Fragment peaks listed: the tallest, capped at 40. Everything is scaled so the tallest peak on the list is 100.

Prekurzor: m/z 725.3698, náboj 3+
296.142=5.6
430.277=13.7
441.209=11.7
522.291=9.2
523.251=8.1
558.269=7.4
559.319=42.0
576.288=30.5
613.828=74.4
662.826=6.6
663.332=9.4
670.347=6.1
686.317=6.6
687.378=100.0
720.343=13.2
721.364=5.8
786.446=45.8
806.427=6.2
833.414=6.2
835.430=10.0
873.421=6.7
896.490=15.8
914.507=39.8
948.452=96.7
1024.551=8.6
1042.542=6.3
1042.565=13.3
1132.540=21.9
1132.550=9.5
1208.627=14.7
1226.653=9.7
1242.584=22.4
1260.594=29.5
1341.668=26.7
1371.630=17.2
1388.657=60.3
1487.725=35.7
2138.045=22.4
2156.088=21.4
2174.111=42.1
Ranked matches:
1. YRQQSGLDPSQQVQEAALR, 99%
Modifications: none
Protein's organism: Caulobacter vibrioides
Observed mass: 2173.088 Da
Peak annotations:
296.142=5.6 none
430.277=13.7 y4+
441.209=11.7 int(PSQQ)
522.291=9.2 none
523.251=8.1 b9++
558.269=7.4 none
559.319=42.0 y5+
576.288=30.5 b4+
613.828=74.4 y11++
662.826=6.6 y12-NH3++
663.332=9.4 y12-NH3++ isotope
670.347=6.1 y6-NH3+
686.317=6.6 b12-NH3++
687.378=100.0 y6+
720.343=13.2 b6+
721.364=5.8 none
786.446=45.8 y7+
806.427=6.2 none
833.414=6.2 none
835.430=10.0 none
873.421=6.7 none
896.490=15.8 y8-H2O+
914.507=39.8 y8+
948.452=96.7 b8+
1024.551=8.6 y9-H2O+
1042.542=6.3 none
1042.565=13.3 y9+
1132.540=21.9 b10+
1132.550=9.5 none
1208.627=14.7 y11-H2O+
1226.653=9.7 y11+
1242.584=22.4 b11-H2O+
1260.594=29.5 b11+
1341.668=26.7 y12+
1371.630=17.2 b12-NH3+
1388.657=60.3 b12+
1487.725=35.7 b13+
2138.045=22.4 none
2156.088=21.4 none
2174.111=42.1 none

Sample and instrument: Sample species: Caulobacter vibrioides NA1000. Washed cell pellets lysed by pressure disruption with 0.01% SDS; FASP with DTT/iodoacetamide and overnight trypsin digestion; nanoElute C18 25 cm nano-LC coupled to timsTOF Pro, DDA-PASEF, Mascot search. The peptides come from proteins digested with trypsin. Note that the instrument was timsTOF Pro.